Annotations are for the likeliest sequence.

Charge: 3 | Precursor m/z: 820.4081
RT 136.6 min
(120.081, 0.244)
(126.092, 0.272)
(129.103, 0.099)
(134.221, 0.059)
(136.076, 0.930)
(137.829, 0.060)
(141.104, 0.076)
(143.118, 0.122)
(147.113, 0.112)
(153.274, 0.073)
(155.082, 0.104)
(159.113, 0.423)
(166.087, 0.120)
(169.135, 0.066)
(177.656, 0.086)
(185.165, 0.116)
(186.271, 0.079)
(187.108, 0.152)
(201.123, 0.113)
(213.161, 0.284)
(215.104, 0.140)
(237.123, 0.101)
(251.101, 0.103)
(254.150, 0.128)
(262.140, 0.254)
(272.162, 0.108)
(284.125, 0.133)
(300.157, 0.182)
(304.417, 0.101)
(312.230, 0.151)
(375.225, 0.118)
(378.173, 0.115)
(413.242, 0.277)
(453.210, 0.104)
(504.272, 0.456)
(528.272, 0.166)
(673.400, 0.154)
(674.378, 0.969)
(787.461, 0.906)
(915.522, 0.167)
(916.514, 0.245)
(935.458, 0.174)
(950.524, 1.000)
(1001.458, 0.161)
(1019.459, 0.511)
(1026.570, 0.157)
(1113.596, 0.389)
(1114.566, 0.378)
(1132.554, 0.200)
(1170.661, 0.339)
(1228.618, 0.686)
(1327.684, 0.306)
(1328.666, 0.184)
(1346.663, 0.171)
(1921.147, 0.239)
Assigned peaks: 147.113 y1, 262.140 y2, 375.225 y3, 504.272 y4, 674.378 y5, 787.461 y6, 950.524 y7, 1113.596 y8, 1228.618 y9, 1327.684 y10, 155.082 b2, 254.150 b3, 1019.459 b10, 1132.554 b11, 129.103 y1-H2O, 1001.458 b10-H2O, 185.165 LV-CO internal, 187.108 VD-CO internal, 213.161 LV internal, 215.104 VD internal, 272.162 K(ac)E-CO internal, 300.157 K(ac)E internal, 413.242 LK(ac)E internal, 528.272 K(ac)ELD internal, 120.081 immonium F, 126.092 immonium K(ac)-NH3, 136.076 immonium Y, 143.118 immonium K(ac)
Best hit: GPVMDFSDLGLVDYYLK(ac)ELDK
ID confidence: good, 90%
Mods: acetylation on K17; Elemental formula: C113H171N23O36S; Matched intensity: 69%; Bonds covered: 13 of 20; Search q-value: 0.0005; Precursor neutral mass: 2458.202 Da; Order taken from the database: G1-P2, M4-G10

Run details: Organism: Staphylococcus aureus. Protease used: trypsin. Instrument = Orbitrap Fusion Lumos.